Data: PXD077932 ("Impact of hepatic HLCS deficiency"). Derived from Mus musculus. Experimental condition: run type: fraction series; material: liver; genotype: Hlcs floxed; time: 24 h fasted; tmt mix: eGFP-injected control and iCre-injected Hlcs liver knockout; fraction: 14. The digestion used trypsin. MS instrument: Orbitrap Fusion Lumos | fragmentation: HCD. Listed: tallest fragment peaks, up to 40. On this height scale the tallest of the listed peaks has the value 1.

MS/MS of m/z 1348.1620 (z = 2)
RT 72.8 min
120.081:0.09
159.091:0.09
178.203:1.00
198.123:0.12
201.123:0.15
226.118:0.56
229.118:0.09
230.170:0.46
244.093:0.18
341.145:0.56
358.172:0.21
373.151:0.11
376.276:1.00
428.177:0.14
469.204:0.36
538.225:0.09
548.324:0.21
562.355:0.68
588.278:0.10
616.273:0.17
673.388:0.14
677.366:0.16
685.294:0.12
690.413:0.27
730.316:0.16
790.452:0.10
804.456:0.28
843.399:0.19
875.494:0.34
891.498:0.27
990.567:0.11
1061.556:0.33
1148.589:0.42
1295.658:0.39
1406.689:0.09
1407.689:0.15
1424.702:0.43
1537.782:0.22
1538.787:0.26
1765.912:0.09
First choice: DLSPQDQFNLIEFSGEANQWK(tmt)
Match probability: 99%
Modified residues: a TMT 6/10/11-plex tag on K21
Monoisotopic mass: 2694.3129 Da
Error: -1.3 ppm
Intensity explained: 75%
Bond coverage: 11 of 20
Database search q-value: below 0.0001
Protein match: Inter alpha-trypsin inhibitor, heavy chain 4 (Itih4, A6X935)
Position in protein: 303-323
Organism: Mus musculus
Order taken from the database: D1-L2, S3-L10, G15-E16
Ions assigned: 120.08 (F immonium), 159.09 (W immonium), 198.12 (int PQ-CO), 201.12 (a2), 226.12 (int PQ), 229.12 (b2), 230.17 (tag ion), 244.09 (int QD), 341.15 (int PQD), 376.28 (y1), 428.18 (int SPQD), 469.20 (int PQDQ), 562.36 (y2), 616.27 (int PQDQF), 673.39 (y3-NH3), 690.41 (y3), 730.32 (int PQDQFN), 804.46 (y4), 875.49 (y5), 1061.56 (y7), 1148.59 (y8), 1295.66 (y9), 1406.69 (y10-H2O), 1407.69 (y10-H2O M+1), 1424.70 (y10), 1537.78 (y11), 1538.79 (y11 M+1)